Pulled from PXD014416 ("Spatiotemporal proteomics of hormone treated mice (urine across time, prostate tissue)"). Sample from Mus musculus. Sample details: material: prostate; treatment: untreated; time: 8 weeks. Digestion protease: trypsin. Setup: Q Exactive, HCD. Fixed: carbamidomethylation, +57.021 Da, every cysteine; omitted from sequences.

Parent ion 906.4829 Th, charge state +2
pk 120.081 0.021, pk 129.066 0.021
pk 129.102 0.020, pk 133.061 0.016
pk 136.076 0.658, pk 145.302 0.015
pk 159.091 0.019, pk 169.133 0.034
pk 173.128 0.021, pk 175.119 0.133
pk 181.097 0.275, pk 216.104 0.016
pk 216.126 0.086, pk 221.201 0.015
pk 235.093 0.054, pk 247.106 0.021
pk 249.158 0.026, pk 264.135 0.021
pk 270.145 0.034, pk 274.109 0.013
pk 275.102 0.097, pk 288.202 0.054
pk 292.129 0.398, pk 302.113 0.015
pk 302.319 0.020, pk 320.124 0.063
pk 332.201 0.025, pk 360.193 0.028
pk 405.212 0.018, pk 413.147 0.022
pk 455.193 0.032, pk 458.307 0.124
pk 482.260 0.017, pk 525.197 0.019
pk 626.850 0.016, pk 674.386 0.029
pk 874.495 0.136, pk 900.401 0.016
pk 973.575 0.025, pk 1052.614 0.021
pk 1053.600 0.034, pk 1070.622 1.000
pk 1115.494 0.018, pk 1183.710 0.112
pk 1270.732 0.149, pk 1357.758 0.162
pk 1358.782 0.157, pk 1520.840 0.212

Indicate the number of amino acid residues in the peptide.
16 amino acid residues.

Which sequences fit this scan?
YQYSSLPVSLSEGLLR
Chance of being right: 99%
Competing matches: none

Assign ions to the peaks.
y1 (175.119), y2 (288.202), y4 (458.307), y6 (674.386), y8 (874.495), y9 (973.575), y10 (1070.622), y11 (1183.710), y12 (1270.732), y13 (1357.758), y14 (1520.840), b2 (292.129), b3 (455.193), y10-18 (1052.614), y10-17 (1053.600), b2-17 (275.102), b4-17 (525.197), a2 (264.135), immonium Y (136.076)

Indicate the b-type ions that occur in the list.
b2 and b3.

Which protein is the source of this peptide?
Mucin-2 (Fcgbpl1, E9PVG8), residues 138 to 153.

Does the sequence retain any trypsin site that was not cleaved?
There are none.

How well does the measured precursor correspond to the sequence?
The computed m/z is 906.4805; the error is therefore +2.6 ppm.